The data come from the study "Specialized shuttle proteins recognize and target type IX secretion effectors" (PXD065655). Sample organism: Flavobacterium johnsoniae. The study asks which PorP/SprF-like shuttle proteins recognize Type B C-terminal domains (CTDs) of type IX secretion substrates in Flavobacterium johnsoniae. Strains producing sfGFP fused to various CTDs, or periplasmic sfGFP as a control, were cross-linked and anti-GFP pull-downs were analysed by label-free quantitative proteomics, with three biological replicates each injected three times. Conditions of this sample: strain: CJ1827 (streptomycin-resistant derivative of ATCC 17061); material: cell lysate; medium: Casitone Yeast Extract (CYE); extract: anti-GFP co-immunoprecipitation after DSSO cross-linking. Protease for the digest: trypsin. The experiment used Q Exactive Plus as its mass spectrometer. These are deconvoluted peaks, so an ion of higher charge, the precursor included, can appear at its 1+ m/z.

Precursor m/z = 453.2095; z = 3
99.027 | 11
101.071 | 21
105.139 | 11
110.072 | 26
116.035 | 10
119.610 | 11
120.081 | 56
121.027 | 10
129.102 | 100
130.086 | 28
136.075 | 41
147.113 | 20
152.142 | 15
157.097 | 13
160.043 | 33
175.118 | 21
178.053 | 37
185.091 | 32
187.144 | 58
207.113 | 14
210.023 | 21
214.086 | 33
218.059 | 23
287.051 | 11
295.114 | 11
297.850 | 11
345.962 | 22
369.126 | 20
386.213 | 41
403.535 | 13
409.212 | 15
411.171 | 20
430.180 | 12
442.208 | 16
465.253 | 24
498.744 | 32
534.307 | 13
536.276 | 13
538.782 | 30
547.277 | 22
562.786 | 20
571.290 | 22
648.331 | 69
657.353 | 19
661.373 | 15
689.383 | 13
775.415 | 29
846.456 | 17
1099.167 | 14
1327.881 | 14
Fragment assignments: 120.081 = imm(F), 175.118 = y1, 218.059 = b2, 386.213 = y3, 661.373 = y5, 775.415 = y6, 846.456 = y7
Sequence: GC[Carbamidomethyl]FM[Oxidation]ANFKPNR (0.99)
PTMs: carbamidomethylation on C2 and oxidation on M4; Molecular formula: C58H88N18O16S2; Calculated monoisotopic mass: 1356.6067 Da; Precursor error: -0.0 ppm; Intensity explained: 17%; Bond coverage: 6 of 10; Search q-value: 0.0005; From protein: GldK (gldK, Q5EGM5); Residues: 342-352; Neutral mass: 1356.607 Da; Order not fixed by the main ion series: G1-C2, F3-M4, F7-K8, P9-N10